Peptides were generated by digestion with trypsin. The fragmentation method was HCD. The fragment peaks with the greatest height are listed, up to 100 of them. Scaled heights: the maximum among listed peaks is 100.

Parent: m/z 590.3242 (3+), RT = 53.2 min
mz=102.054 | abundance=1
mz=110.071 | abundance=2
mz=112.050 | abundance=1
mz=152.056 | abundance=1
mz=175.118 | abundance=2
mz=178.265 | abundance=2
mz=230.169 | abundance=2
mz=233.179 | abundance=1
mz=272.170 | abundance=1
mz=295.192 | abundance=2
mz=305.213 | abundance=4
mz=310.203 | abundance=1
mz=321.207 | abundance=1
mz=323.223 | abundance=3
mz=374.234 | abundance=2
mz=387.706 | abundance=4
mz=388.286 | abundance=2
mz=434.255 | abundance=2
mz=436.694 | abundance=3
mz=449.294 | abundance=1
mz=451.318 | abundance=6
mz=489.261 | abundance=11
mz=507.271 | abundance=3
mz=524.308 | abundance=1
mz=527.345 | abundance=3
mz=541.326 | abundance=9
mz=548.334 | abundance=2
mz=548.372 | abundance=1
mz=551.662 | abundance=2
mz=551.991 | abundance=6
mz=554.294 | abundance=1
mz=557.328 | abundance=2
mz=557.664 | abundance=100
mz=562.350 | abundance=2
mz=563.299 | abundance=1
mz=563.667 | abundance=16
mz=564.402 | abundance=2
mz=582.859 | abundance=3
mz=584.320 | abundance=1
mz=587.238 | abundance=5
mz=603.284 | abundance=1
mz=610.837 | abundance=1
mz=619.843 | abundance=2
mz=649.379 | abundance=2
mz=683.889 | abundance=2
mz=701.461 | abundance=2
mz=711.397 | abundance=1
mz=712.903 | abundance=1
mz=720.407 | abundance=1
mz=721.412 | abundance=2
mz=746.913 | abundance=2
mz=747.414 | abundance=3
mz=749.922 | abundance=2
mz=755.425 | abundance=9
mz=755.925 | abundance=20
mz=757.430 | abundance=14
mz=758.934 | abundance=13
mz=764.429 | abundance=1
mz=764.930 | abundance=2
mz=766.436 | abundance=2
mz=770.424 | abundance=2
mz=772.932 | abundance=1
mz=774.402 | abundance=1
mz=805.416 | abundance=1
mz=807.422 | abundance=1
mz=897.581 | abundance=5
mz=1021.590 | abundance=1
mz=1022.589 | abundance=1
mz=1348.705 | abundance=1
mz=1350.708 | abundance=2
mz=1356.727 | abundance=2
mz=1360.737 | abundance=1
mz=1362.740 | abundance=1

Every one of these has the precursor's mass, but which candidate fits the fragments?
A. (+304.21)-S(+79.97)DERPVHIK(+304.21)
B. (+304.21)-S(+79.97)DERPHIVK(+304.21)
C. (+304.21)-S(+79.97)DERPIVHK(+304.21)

Answer: A
The matched b and y ions number 10 for A, 7 for B and 7 for C.

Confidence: very high
Peak identities:
* 557.66 = precursor-H3PO4 3+
* 489.26 = b2-H3PO4
* 451.32 = y1
* 587.24 = b2
* 897.58 = y5
* 387.71 = b4-H3PO4 2+
* 305.21 = cleaved tag
* 436.69 = b4 2+
* 582.86 = y7-H2O 2+
* 527.35 = y6 2+
* 564.40 = y2
* 110.07 = imm. H
* 649.38 = y8 2+
* 701.46 = y3
* 584.32 = precursor-H2O 3+
* 610.84 = b8-H3PO4 2+
* 449.29 = y5 2+
* 554.29 = b7-H3PO4 2+
* 603.28 = b7 2+
* 102.05 = imm. E
* 774.40 = b4-H3PO4